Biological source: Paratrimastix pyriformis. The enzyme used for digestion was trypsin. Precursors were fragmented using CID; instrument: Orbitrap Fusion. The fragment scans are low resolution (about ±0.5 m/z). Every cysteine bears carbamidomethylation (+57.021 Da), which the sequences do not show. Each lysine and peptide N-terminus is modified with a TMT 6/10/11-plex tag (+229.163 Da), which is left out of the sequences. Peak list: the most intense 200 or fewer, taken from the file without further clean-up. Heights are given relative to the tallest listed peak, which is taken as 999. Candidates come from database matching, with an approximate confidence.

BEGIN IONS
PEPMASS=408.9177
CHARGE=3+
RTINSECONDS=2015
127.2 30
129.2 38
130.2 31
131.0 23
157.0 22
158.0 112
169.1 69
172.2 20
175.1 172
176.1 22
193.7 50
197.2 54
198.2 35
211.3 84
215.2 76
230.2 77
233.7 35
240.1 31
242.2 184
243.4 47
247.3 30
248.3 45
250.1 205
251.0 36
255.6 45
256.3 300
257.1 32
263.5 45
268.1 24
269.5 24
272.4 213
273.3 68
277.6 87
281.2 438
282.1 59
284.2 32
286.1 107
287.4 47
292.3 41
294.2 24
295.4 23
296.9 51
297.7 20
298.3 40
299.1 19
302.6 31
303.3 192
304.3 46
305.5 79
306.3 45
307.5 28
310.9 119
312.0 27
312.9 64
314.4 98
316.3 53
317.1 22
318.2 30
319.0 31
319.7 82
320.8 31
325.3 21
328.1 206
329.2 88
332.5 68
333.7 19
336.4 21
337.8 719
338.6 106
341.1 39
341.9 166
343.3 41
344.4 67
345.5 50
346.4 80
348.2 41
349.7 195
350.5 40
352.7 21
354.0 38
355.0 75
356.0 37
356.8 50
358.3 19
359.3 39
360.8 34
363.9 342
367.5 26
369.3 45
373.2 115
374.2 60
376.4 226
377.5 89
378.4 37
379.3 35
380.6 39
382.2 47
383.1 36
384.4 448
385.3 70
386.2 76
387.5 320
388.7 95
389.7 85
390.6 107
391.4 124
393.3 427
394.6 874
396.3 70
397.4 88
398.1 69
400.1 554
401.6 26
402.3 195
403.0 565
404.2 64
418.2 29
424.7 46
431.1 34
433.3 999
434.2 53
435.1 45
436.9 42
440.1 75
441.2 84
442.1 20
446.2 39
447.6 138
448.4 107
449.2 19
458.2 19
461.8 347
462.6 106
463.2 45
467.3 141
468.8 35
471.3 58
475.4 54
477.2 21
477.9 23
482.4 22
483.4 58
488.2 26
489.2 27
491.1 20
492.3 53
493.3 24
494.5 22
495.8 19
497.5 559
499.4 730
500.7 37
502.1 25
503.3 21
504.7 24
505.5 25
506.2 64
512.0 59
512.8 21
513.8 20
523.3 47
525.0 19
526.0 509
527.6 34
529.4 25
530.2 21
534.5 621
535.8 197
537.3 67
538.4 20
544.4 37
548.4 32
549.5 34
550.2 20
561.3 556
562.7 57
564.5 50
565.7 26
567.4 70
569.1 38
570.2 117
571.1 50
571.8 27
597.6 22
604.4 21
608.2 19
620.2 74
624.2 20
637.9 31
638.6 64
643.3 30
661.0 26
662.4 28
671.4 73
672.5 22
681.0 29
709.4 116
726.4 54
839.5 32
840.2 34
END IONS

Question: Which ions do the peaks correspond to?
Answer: 175.1 [y1], 303.3 [y3], 402.3 [y4], 499.4 [y5], 250.1 [y5²⁺], 483.4 [b2], 363.9 [b5²⁺], 461.8 [b7²⁺], 497.5 [b8²⁺], 526.0 [b9²⁺], 384.4 [y4-H2O], 286.1 [y6²⁺ or y3-NH3], 403.0 [precursor-H2O³⁺]

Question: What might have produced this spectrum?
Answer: RPATAPVAGR
Confidence: confident, 99%